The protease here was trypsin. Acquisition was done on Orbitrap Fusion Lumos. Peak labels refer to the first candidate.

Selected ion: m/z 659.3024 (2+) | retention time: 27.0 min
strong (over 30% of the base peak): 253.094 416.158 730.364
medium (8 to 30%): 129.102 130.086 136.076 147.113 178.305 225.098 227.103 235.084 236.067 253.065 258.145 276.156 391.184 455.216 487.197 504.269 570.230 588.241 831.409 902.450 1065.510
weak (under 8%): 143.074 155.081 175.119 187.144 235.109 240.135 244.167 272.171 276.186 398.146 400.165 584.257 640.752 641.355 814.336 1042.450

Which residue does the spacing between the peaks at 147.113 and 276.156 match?
Spacing 129.043 -> glutamate (E), residue mass 129.043.

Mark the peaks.
* 147.113 = y1 +K
* 276.156 = y2 +E
* 391.184 = y3 +N(deam)
* 504.269 = y4 +I
* 730.364 = y6 +PE
* 831.409 = y7 +T
* 902.450 = y8 +A
* 1065.510 = y9 +Y
* 253.094 = b2 +N(deam)H
* 416.158 = b3 +Y
* 487.197 = b4 +A
* 588.241 = b5 +T
* 814.336 = b7 +PE
* 1042.450 = b9 +IN(deam)
* 129.102 = y1-H2O
* 130.086 = y1-NH3
* 258.145 = y2-H2O
* 235.084 = b2-H2O
* 236.067 = b2-NH3
* 398.146 = b3-H2O
* 570.230 = b5-H2O
* 455.216 = b8-H2O^2
* 225.098 = a2
* 227.103 = internal PE
* 235.109 = internal YA
* 584.257 = internal PEIN(deam)E
* 136.076 = imm(Y)

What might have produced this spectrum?
N(deam)HYATPEIN(deam)EK
How sure: 0.98

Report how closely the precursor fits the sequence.
The theoretical m/z is 659.3015, which gives an error of +1.4 ppm.

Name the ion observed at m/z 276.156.
The ion y2 accounts for m/z 276.156: the last 2 residues (EK), charge 1+.